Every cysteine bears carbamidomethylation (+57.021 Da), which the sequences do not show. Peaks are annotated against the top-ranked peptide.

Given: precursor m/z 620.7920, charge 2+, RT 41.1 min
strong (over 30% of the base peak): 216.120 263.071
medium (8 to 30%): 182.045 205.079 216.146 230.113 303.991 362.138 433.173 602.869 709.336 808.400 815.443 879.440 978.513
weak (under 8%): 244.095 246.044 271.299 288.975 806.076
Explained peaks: y6 = 709.336; y7 = 808.400; y8 = 879.440; y9 = 978.513; b2 = 263.071; b3 = 362.138; b4 = 433.173; y8-CH4SO = 815.443
Possible peptides:
* DM(+15.99)VAVMM(+15.99)AVNK	weak
* DM(+15.99)VAVM(+15.99)MAVNK	weak
The fragments leave the site open.

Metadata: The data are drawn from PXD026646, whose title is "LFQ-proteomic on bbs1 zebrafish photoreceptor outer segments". The origin of the sample is Danio rerio. Recorded for this sample: material: photoreceptor outer segments (retina); genotype: wild type sibling; time: adult, 5 months; extract: sucrose gradient enriched outer segments. Protease used: trypsin. Fragmentation: HCD; instrument: Q Exactive HF.